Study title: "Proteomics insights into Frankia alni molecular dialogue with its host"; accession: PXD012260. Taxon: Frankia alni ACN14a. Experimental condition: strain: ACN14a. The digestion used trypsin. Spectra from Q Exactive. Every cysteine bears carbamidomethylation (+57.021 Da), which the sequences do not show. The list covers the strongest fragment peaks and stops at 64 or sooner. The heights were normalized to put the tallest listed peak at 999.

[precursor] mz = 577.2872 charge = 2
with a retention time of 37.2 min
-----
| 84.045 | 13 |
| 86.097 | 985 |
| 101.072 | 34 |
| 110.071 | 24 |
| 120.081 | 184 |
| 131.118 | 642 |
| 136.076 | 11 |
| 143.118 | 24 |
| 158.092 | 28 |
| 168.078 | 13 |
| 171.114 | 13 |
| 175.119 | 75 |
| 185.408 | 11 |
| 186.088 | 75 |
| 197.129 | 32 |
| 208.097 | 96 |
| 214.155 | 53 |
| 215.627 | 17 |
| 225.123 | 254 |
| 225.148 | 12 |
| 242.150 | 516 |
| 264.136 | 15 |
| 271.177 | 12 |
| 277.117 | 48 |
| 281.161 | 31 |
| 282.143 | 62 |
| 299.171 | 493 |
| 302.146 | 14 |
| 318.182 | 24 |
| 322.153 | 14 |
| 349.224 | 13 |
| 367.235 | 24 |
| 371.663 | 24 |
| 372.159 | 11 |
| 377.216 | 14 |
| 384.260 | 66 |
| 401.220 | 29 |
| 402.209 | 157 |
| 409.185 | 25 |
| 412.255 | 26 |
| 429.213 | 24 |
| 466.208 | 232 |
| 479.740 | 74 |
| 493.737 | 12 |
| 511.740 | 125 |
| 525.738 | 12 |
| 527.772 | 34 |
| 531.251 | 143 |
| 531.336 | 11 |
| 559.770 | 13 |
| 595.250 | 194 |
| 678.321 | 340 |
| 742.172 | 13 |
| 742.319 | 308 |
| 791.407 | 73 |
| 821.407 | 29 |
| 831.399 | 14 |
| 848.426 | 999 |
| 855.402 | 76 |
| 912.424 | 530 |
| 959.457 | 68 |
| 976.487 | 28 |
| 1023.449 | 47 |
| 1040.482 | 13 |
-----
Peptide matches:
1) LQGLFEGSM(ox)R (prob. 0.99)
Modifications: oxidation on M9
Calculated mass: 1152.5597 Da
Precursor mass error: +0.1 ppm
Intensity explained: 83%
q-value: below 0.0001
From protein: Phosphoenolpyruvate carboxykinase [GTP] (pckG, Q0RCJ7)
Residues: 113-122
Taxon: Frankia alni
Peaks accounted for: {"175.119": "y(1) +R", "322.153": "y(2) +M(ox)", "409.185": "y(3) +S", "466.208": "y(4) +G", "595.250": "y(5) +E", "742.319": "y(6) +F", "371.663": "y(6) 2+", "855.402": "y(7) +L", "912.424": "y(8) +G", "1040.482": "y(9) +Q", "242.150": "b(2) +LQ", "299.171": "b(3) +G", "412.255": "b(4) +L", "158.092": "y(1)-NH3", "402.209": "y(4)-CH4SO", "531.251": "y(5)-CH4SO", "678.321": "y(6)-CH4SO", "791.407": "y(7)-CH4SO", "848.426": "y(8)-CH4SO", "976.487": "y(9)-CH4SO", "1023.449": "y(9)-NH3", "511.740": "y(9)-H2O 2+", "225.123": "b(2)-NH3", "281.161": "b(3)-H2O", "282.143": "b(3)-NH3", "214.155": "a(2)", "271.177": "a(3)", "384.260": "a(4)", "143.118": "internal GL-CO", "171.114": "internal GL", "186.088": "internal QG", "277.117": "internal FE", "318.182": "internal GLF", "84.045": "immonium E-H2O", "86.097": "immonium L/I", "101.072": "immonium Q", "120.081": "immonium F"}